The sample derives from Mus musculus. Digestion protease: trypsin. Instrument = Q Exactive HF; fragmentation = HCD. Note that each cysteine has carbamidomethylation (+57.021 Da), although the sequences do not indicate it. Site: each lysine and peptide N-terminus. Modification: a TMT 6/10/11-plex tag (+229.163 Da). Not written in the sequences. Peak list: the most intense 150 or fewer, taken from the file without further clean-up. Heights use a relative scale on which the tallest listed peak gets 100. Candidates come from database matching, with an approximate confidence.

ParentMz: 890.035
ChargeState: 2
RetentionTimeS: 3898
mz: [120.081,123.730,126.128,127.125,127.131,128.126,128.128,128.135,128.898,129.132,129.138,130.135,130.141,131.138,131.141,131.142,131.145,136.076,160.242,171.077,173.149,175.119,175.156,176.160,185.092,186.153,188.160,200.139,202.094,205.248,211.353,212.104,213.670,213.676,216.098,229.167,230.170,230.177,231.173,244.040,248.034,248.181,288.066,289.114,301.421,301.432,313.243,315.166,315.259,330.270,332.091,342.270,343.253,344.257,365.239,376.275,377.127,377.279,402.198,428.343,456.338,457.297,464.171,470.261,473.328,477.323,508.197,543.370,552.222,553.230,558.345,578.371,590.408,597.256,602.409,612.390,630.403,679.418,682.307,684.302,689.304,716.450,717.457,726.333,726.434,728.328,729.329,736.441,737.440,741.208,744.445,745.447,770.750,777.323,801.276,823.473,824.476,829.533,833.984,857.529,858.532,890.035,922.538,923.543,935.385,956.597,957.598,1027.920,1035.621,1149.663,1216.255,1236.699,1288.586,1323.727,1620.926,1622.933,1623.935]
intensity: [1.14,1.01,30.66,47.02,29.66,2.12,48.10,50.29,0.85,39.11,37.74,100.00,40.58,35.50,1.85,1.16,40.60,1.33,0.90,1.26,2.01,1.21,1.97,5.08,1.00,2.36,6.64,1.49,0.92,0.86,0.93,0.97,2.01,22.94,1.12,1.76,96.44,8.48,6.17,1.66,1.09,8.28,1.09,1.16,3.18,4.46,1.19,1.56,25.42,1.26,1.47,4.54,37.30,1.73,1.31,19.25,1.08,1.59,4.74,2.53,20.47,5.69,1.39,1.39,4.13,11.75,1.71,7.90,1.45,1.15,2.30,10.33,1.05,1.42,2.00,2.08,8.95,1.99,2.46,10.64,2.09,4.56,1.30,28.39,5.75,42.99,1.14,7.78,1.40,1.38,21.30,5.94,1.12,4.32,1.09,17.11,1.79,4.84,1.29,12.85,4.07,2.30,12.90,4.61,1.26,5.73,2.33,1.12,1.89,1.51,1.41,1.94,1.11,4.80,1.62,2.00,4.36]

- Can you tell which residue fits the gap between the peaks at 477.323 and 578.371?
  That is a gap of 101.048, so it matches threonine (T) (residue mass 101.048).

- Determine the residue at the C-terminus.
  Lysine [K].

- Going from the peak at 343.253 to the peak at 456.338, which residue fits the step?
  The distance between the peaks is 113.085, which fits the residue mass of leucine or isoleucine (L/I), 113.084.

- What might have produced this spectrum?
  1. IISSNIVSGTTTK, 99%

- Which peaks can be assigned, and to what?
  * 126.128 = tag reporter
* 127.125 = tag reporter
* 127.131 = tag reporter
* 128.126 = tag reporter
* 128.128 = tag reporter
* 128.135 = tag reporter
* 129.132 = tag reporter
* 129.138 = tag reporter
* 130.135 = tag reporter
* 130.141 = tag reporter
* 131.138 = tag reporter
* 131.141 = tag reporter
* 131.142 = tag reporter
* 131.145 = tag reporter
* 230.170 = tag ion
* 231.173 = tag ion isotope
* 289.114 = int(SSN)
* 315.166 = int(SNI)
* 315.259 = a1+
* 343.253 = b1+
* 344.257 = b1+ isotope
* 376.275 = y1+
* 377.279 = y1+ isotope
* 402.198 = int(ISSN)
* 428.343 = a2+
* 456.338 = b2+
* 477.323 = y2+
* 543.370 = b3+
* 578.371 = y3+
* 602.409 = a4+
* 612.390 = b4-H2O+
* 630.403 = b4+
* 679.418 = y4+
* 716.450 = a5+
* 717.457 = a5+ isotope
* 726.434 = b5-H2O+
* 736.441 = y5+
* 737.440 = y5+ isotope
* 744.445 = b5+
* 745.447 = b5+ isotope
* 823.473 = y6+
* 824.476 = y6+ isotope
* 829.533 = a6+
* 857.529 = b6+
* 858.532 = b6+ isotope
* 890.035 = precursor++
* 922.538 = y7+
* 923.543 = y7+ isotope
* 956.597 = b7+
* 957.598 = b7+ isotope
* 1035.621 = y8+
* 1149.663 = y9+
* 1236.699 = y10+
* 1323.727 = y11+